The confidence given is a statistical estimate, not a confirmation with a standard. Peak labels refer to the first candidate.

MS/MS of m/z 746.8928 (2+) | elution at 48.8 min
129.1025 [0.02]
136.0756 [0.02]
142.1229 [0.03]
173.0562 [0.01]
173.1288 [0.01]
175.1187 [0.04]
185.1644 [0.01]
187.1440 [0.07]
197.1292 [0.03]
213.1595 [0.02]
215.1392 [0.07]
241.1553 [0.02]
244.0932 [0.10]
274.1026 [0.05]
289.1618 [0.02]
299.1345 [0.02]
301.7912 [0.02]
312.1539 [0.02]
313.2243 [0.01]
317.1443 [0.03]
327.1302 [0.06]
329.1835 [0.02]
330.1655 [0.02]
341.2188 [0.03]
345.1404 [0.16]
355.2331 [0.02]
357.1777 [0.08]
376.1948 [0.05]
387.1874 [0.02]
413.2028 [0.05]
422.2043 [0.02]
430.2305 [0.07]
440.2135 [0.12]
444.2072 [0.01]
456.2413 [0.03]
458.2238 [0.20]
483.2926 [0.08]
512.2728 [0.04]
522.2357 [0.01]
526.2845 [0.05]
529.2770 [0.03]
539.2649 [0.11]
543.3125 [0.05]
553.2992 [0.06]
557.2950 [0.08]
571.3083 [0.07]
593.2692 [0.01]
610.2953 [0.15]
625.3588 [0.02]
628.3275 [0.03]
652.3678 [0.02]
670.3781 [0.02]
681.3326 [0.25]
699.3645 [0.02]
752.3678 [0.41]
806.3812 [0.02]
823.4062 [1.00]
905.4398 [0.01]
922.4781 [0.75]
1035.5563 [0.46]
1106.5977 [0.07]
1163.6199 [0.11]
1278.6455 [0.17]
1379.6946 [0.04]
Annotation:
ion	m/z
y1	175.12
y2	289.16
y3	376.19
y5	610.30
y6	681.33
y7	752.37
y8	823.41
y9	922.48
y10	1035.56
y11	1106.60
y12	1163.62
y13	1278.65
y14	1379.69
b2	215.14
b3	330.17
b4	387.19
b5	458.22
b6	571.31
b7	670.38
y4-NH3	522.24
y5-NH3	593.27
y8-NH3	806.38
y9-NH3	905.44
b2-H2O	197.13
b3-H2O	312.15
b5-H2O	440.21
b6-H2O	553.30
b7-H2O	652.37
a2	187.14
a5	430.23
a6	543.31
internal DG	173.06
internal LV-CO	185.16
internal LV	213.16
internal DGA	244.09
internal TDG	274.10
internal GALV	341.22
internal TDGA	345.14
internal ALVA	355.23
internal DGAL	357.18
imm. Y	136.08
Rank 1: ITDGALVAAAAYSNR (firm)
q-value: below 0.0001; From protein: Clp ATPase C-terminal domain-containing protein (SMACR_05731, A0A8S8ZH05); Protein positions: 254-268; Taxon: Sordaria macrospora; Precursor neutral mass: 1491.771 Da; Residues the ladder does not order: A11-Y12

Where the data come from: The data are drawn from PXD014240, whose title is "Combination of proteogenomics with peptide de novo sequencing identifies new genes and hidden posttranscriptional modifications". Species sampled: Sordaria macrospora. Recorded for this sample: strain: R19027 (wild type); genotype: wild type; genome: PRJNA391581; material: mycelium; time: 7 days; medium: BMM liquid medium; method: trypsin digestion, pH 8. Proteins were cut into peptides with trypsin.